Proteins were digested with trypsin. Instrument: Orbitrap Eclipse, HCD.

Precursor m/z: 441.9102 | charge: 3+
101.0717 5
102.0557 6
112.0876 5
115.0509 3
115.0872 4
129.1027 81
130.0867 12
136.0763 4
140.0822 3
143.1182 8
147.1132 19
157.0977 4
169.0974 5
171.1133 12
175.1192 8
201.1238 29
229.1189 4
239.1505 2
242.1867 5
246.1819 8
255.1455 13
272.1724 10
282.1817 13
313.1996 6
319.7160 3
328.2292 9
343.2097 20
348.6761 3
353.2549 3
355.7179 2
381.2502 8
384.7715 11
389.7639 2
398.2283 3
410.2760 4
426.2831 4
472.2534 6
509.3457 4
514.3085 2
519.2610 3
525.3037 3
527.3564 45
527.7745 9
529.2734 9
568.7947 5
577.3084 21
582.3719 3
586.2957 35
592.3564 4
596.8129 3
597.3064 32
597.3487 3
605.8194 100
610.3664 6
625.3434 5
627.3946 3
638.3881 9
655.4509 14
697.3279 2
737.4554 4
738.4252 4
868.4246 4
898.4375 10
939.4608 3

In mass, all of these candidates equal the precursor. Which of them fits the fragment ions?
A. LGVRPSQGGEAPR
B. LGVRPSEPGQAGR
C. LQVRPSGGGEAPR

Choose A, LGVRPSQGGEAPR.

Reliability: 0.99
Fragment ions:
* 175.1192 = y1
* 272.1724 = y2
* 343.2097 = y3
* 472.2534 = y4
* 529.2734 = y5
* 586.2957 = y6
* 898.4375 = y9
* 527.7745 = y10++
* 577.3084 = y11++
* 605.8194 = y12++
* 171.1133 = b2
* 426.2831 = b4
* 610.3664 = b6
* 738.4252 = b7
* 398.2283 = b8++
* 255.1455 = y2-NH3
* 697.3279 = y7-NH3
* 348.6761 = y7-H2O++
* 519.2610 = y10-NH3++
* 568.7947 = y11-NH3++
* 596.8129 = y12-H2O++
* 597.3064 = y12-NH3++
* 592.3564 = b6-H2O
* 143.1182 = a2
* 242.1867 = a3
* 582.3719 = a6
* 115.0509 = int. GG
* 129.1027 = int. GV-CO
* 157.0977 = int. GV
* 169.0974 = int. AP
* 313.1996 = int. GVR
* 101.0717 = imm Q
* 102.0557 = imm E
* 112.0876 = imm R-NH3